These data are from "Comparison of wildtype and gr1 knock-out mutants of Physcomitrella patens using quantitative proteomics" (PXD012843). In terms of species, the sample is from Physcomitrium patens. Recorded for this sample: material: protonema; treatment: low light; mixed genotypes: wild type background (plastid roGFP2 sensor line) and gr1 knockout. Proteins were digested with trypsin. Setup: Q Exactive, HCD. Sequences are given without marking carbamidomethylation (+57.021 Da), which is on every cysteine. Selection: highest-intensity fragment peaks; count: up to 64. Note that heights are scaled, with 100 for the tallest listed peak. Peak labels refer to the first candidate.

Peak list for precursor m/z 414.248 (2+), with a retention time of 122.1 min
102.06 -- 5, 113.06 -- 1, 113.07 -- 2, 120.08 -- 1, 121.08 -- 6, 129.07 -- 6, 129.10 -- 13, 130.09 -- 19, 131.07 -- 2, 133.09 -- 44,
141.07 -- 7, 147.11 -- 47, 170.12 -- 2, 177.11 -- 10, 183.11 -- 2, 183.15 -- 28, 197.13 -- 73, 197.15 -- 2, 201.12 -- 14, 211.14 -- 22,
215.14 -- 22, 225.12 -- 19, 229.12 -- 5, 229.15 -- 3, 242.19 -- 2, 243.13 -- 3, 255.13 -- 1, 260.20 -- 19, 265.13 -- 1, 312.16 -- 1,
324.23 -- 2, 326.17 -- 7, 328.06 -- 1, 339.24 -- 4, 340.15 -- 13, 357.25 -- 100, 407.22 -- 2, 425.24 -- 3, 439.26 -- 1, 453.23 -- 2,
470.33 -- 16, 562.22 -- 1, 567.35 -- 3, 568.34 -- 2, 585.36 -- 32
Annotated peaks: y1 +K (147.11), y2 +L (260.20), y3 +P (357.25), y4 +L (470.33), y5 +D (585.36), b2 +EL (243.13), y1-18 (129.10), y1-17 (130.09), y2-18 (242.19), y3-18 (339.24), y5-18 (567.35), b2-18 (225.12), b3-18 (340.15), b4-18 (453.23), a1 (102.06), a2 (215.14), LP-28 internal (183.15), LD-28 internal (201.12), LP internal (211.14), LD internal (229.12), LPL internal (324.23), DLP internal (326.17)
Leading candidate: ELDLPLK
ID confidence: near certain, 98%
Modified residues: none
Molecular formula: C38H66N8O12
Calculated monoisotopic mass: 826.4800 Da
Explained intensity: 70%
Backbone bonds with an ion: 5 of 6
Protein's organism: Physcomitrium patens